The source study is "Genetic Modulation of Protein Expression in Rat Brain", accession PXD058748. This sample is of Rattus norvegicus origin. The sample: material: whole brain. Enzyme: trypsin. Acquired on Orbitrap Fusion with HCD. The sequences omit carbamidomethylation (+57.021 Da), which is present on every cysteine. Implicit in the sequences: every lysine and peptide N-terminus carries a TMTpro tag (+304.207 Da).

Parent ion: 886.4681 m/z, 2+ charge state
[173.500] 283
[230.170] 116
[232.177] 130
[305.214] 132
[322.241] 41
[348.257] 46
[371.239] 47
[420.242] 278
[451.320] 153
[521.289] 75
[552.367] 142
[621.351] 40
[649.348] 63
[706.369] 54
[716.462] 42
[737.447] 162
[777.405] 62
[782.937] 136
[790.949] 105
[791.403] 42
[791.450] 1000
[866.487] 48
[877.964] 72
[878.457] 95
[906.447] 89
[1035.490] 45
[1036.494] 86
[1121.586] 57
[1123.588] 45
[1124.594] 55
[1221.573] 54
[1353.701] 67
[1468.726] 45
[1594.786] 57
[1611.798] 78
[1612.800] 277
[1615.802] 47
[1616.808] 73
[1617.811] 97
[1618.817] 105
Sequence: DTQGAEEGQTK (0.99)
Modified residues: only the fixed ones; Chemical formula: C61[13C]14H124N16[15N]4O28; Calculated monoisotopic mass: 1770.9245 Da; Error: -1.6 ppm; Backbone bonds with an ion: 9 of 10; Species: Rattus norvegicus; Precursor neutral mass: 1770.922 Da; Order taken from the database: G8-Q9
Peak labels: y1 at 451.320, y2 at 552.367, y4 at 737.447, y5 at 866.487, y8 at 1123.588, b1 at 420.242, b2 at 521.289, b3 at 649.348, b4 at 706.369, b5 at 777.405, b6 at 906.447, b7 at 1035.490, a3 at 621.351, a6 at 878.457, parent-NH3²⁺ at 877.964, tag ion at 305.214, y8 13C at 1124.594